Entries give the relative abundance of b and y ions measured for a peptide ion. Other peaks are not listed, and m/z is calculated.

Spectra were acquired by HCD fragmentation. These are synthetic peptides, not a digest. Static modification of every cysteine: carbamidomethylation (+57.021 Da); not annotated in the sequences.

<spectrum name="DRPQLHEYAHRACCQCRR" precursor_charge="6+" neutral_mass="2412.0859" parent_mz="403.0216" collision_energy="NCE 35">
<m_z>556.242 513.228 435.194 175.119 272.135 458.873 497.247 505.707 389.508 390.174 438.720 601.928 374.198 610.331 369.188 310.158 520.251 470.189 246.129 136.571 166.114 249.127 492.248 639.623</m_z>
<rel>100 85 81 80 71 52 31 28 25 25 24 23 20 13 11 7 7 5 4 3 3 3 3 3</rel>
<label>"y12^3" "y11^3" "y9^3" "y1" "b2" "y10^3" "b4" "y7^2" "y8^3" "y5^2" "b7^2" "y13^3" "b6^2" "b5" "b3" "y4^2" "b8^2" "y6^2" "y3^2" "b2^2" "y2^2" "b4^2" "b12^3" "y14^3"</label>
</spectrum>

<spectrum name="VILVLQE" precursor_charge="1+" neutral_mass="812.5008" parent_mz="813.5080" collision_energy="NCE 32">
<m_z>326.244 213.160 425.312 276.119 389.203 538.396</m_z>
<rel>100 62 42 16 9 5</rel>
<label>"b3" "b2" "b4" "y2" "y3" "b5"</label>
</spectrum>

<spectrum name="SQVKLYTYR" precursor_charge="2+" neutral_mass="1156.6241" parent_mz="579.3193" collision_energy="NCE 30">
<m_z>216.098 715.377 843.472 602.293 942.541 315.166 471.774 422.240 175.119 439.230 556.345 338.182 443.261 535.803 719.409 820.456</m_z>
<rel>100 74 66 48 41 22 15 14 13 11 11 4 2 2 2 1</rel>
<label>"b2" "y5" "y6" "y4" "y7" "b3" "y7^2" "y6^2" "y1" "y3" "b5" "y2" "b4" "y8^2" "b6" "b7"</label>
</spectrum>

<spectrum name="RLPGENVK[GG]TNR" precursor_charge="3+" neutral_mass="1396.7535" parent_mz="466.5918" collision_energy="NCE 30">
<m_z>632.347 390.210 667.352 553.309 270.192 424.267 766.421 366.212 316.677 731.416 289.162 175.119 423.233 845.459 334.180 504.783 564.791 277.158 383.714 555.307</m_z>
<rel>100 90 89 57 25 22 22 18 17 16 15 10 8 8 6 4 4 3 3 2</rel>
<label>"y4" "y3" "b6" "b5" "b2" "b4" "b7" "y5^2" "y4^2" "y5" "y2" "y1" "y6^2" "y6" "b6^2" "b8^2" "y9^2" "b5^2" "b7^2" "b9^2"</label>
</spectrum>

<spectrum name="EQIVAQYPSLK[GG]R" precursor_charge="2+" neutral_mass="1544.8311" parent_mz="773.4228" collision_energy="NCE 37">
<m_z>714.426 1076.585 258.108 877.489 1175.653 1005.548 371.193 175.119 1288.737 617.373 417.257</m_z>
<rel>100 94 86 58 55 42 30 29 15 9 7</rel>
<label>"y5" "y8" "b2" "y6" "y9" "y7" "b3" "y1" "y10" "y4" "y2"</label>
</spectrum>

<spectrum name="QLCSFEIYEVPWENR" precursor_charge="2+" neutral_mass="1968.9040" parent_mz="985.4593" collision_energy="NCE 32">
<m_z>701.337 1092.511 1205.595 800.405 929.448 1334.638 289.162 242.150 402.181 175.119 1568.738 1728.769 1481.706 418.204 604.284 765.324 878.408</m_z>
<rel>100 48 26 22 19 19 15 14 12 10 10 9 5 4 3 3 3</rel>
<label>"y5" "y8" "y9" "y6" "y7" "y10" "y2" "b2" "b3" "y1" "y12" "y13" "y11" "y3" "y4" "b6" "b7"</label>
</spectrum>